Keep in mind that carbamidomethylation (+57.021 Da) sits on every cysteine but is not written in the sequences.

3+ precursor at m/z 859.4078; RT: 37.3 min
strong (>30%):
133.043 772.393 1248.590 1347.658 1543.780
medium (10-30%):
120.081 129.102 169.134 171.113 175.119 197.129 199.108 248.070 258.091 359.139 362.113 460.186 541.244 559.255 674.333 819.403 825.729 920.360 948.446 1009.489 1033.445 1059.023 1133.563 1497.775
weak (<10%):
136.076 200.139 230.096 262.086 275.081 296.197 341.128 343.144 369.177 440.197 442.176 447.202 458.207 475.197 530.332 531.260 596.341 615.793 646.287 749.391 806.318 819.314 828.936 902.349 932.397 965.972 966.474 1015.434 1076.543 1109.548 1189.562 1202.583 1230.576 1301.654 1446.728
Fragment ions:
175.12 y1
530.33 y4
819.40 y6
948.45 y7
1076.54 y8
1133.56 y9
1248.59 y10
1347.66 y11
674.33 y11++
1446.73 y12
1543.78 y13
772.39 y13++
828.94 y14++
965.97 y16++
1009.49 y17++
1059.02 y18++
1109.55 y19++
1189.56 y20++
825.73 y21+++
199.11 b2
359.14 b3
460.19 b4
559.26 b5
646.29 b6
806.32 b7
920.36 b8
1033.45 b9
1230.58 y10-H2O
615.79 y10-H2O++
341.13 b3-H2O
442.18 b4-H2O
541.24 b5-H2O
902.35 b8-H2O
1015.43 b9-H2O
171.11 a2
531.26 a5
169.13 int(PV-CO)
197.13 int(PV)
230.10 int(PC-CO)
248.07 int(SC)
258.09 int(PC)
262.09 int(CT)
275.08 int(CN)
296.20 int(PVV)
362.11 int(SCN)
458.21 int(PCTV)
475.20 int(SCNI)
596.34 int(PVVS[Formyl]GK)
133.04 imm C(cam)
966.47 y16++ M+1
Shortlist:
#1 TPCTVSCNIPVVS[Formyl]GKECEEIIR | 0.90
Modifications: formylation on S13 | Calculated mass: 2575.2080 Da | Error: -2.5 ppm | Bond coverage: 18 of 21 | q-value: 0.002 | Protein's organism: Mus musculus | Observed mass: 2575.202 Da | Order not fixed by the main ion series: C17-E18, E19-I21

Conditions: Species: Mus musculus. Sample conditions: material: blood plasma. Enzyme: trypsin. The method of fragmentation was HCD.